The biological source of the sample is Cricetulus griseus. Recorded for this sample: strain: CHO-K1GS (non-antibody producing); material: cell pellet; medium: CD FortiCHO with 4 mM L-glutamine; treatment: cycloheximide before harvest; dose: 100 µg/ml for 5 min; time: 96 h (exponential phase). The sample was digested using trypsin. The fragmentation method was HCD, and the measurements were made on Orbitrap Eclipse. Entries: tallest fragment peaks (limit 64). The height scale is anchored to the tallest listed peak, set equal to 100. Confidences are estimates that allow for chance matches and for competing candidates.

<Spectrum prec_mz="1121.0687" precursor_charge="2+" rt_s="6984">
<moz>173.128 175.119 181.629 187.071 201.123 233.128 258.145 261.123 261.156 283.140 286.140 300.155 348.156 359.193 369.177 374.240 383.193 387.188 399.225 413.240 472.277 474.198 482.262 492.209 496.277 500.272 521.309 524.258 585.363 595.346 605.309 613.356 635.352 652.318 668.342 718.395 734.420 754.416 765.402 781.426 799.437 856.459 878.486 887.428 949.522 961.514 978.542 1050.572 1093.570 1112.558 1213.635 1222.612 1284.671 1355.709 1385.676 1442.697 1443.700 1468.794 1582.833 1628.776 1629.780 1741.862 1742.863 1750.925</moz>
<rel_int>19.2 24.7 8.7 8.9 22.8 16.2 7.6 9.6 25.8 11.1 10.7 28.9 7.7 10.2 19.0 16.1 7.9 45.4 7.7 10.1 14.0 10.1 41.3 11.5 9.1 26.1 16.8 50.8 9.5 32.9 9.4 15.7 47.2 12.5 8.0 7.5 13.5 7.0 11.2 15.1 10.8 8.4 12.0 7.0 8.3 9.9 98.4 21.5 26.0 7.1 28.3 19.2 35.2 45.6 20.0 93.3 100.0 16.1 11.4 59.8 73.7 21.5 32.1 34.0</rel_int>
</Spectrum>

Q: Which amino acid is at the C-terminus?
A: The residue is lysine (K).

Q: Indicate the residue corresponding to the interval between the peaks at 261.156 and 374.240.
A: The gap equals 113.084 and corresponds to leucine or isoleucine (L/I), which has a residue mass of 113.084.

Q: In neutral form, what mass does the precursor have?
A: Neutral mass: 2240.123 Da; formula: (m/z − 1.00728) × 2.

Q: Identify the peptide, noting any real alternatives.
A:
#1 TVGEILWGYEDPFVNFINK	almost certain, 99%

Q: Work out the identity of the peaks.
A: 173.128 (a2+), 187.071 (internal-GE), 201.123 (b2+), 258.145 (b3+), 261.156 (y2+), 286.140 (internal-VGE), 300.155 (internal-GEI), 359.193 (a4+), 369.177 (b4-H2O+), 374.240 (y3+), 387.188 (b4+), 399.225 (internal-VGEI), 413.240 (internal-GEIL), 472.277 (a5+), 482.262 (b5-H2O+), 500.272 (b5+), 521.309 (y4+), 585.363 (a6+), 595.346 (b6-H2O+), 605.309 (internal-PFVNF), 613.356 (b6+), 635.352 (y5+), 718.395 (internal-PFVNFI), 734.420 (y6+), 781.426 (b7-H2O+), 799.437 (b7+), 856.459 (b8+), 961.514 (y8-NH3+), 978.542 (y8+), 1093.570 (y9+), 1112.558 (precursor-NH3++), 1222.612 (y10+), 1385.676 (y11+), 1442.697 (y12+), 1443.700 (y12+ M+1), 1628.776 (y13+), 1629.780 (y13+ M+1), 1741.862 (y14+), 1742.863 (y14+ M+1)

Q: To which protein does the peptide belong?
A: Scavenger receptor class B member 1 (SCARB1, Q60417), residues 175 to 193.

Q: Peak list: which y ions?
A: y2, y3, y4, y5, y6, y8, y9, y10, y11, y12, y13 and y14.

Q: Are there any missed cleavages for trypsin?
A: It has none.

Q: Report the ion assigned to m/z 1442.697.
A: For m/z 1442.697, the assignment is y12+: the last 12 residues (GYEDPFVNFINK), charge 1+.